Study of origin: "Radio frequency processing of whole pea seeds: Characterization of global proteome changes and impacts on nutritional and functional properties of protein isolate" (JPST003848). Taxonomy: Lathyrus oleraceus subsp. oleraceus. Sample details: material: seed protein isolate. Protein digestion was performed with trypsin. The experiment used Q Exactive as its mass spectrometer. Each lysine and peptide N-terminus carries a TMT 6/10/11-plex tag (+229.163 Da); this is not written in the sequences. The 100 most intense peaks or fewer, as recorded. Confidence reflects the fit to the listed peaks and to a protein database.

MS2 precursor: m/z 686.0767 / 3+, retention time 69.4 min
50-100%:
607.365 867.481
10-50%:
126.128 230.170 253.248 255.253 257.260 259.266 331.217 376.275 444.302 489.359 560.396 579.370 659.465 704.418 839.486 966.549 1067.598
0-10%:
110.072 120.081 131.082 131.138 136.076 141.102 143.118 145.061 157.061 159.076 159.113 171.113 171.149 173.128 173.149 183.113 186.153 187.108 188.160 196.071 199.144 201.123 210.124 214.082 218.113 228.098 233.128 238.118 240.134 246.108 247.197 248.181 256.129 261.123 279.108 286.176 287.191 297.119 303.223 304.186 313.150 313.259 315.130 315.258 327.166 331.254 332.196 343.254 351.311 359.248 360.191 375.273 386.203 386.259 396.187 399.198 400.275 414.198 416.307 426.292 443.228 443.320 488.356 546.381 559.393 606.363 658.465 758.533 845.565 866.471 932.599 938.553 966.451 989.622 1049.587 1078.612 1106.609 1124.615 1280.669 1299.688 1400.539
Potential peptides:
1. TLYPYVTGSSVVAIK [confident, 99%]
Modifications: only the fixed ones | Molecular formula: C91[13C]8H160N18[15N]2O26 | Calculated mass: 2055.2022 Da | Precursor mass error: +3.0 ppm | Intensity explained: 79% | Bond coverage: 14 of 14
Assigned peaks: reporter at 126.128; internal TG-CO at 131.082; reporter at 131.138; imm. Y at 136.076; internal VA-CO at 143.118; internal GS at 145.061; internal TG at 159.076; internal SV-CO at 159.113; internal VA at 171.113; internal VV-CO at 171.149; internal VT-CO at 173.128; internal VT-H2O at 183.113; internal SV at 187.108; internal VV at 199.144; internal VT at 201.123; internal TGS-H2O at 228.098; whole tag at 230.170; internal YP-CO at 233.128; internal TGS at 246.108; internal YP at 261.123; internal SVV at 286.176; a1+ at 303.223; b1+ at 331.217; y1-NH3+ at 359.248; internal PYV at 360.191; y1+ at 376.275; a2+ at 416.307; b2-H2O+ at 426.292; b2+ at 444.302; y2+ at 489.359; y3+ at 560.396; a3+ at 579.370; b3+ at 607.365; y4+ at 659.465; b4+ at 704.418; y5+ at 758.533; a5+ at 839.486; y6+ at 845.565; b5+ at 867.481; y7+ at 932.599; a6+ at 938.553; b6+ at 966.549; y8+ at 989.622; b7-H2O+ at 1049.587; b7+ at 1067.598; b8-H2O+ at 1106.609; b8+ at 1124.615; b10-H2O+ at 1280.669